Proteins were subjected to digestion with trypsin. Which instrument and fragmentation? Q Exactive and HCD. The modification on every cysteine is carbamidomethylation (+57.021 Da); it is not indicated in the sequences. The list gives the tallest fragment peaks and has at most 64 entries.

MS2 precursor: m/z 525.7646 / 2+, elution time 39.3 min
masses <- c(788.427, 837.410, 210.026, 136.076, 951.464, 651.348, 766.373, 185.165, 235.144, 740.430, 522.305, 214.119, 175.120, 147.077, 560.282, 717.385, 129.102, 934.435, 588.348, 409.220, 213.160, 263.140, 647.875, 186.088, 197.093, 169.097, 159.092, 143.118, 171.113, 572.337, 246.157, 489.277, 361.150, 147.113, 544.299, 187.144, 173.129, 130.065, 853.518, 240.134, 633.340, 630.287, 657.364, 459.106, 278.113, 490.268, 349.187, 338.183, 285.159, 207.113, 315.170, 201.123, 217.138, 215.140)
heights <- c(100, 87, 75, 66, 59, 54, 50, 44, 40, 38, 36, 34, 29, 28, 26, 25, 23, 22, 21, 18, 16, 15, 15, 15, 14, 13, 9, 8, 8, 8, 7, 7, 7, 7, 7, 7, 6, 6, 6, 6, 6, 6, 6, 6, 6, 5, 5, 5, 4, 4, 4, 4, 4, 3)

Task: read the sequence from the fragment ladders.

The precursor appears at m/z 525.7646 with charge 2+; its neutral mass is 1049.515 Da.

y ions in order from the C-terminus, measured from water plus a proton (19.018):
y1 175.120: +156.102 = R
y2 338.183: +163.063 = Y
y3 409.220: +71.037 = A
y4 522.305: +113.085 = L/I
y5 651.348: +129.043 = E
y6 766.373: +115.025 = D
y7 837.410: +71.037 = A
y8 951.464: +114.054 = N
Delta mass, final y ion to intact peptide (MH+): 99.06 = V

The b series goes from the N-terminus, and its starting value is a proton (1.007):
b2 214.119: +213.112 = a gap that fits G + R, or N + V (order open)
b3 285.159: +71.040 = A

Peptide match VNADELAYR; calc. mass 1049.514 Da. The steps do not tell L from I, so the letters chosen there are not shown by the ladders.

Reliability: secure, 99%
Peaks accounted for: imm. Y = 136.076 | y1 = 175.120 | internal-NA = 186.088 | b2-NH3 = 197.093 | b2 = 214.119 | b3 = 285.159 | y2 = 338.183 | y3 = 409.220 | y4 = 522.305 | y5-H2O = 633.340 | y5 = 651.348 | y6 = 766.373 | y7 = 837.410 | y8-NH3 = 934.435 | y8 = 951.464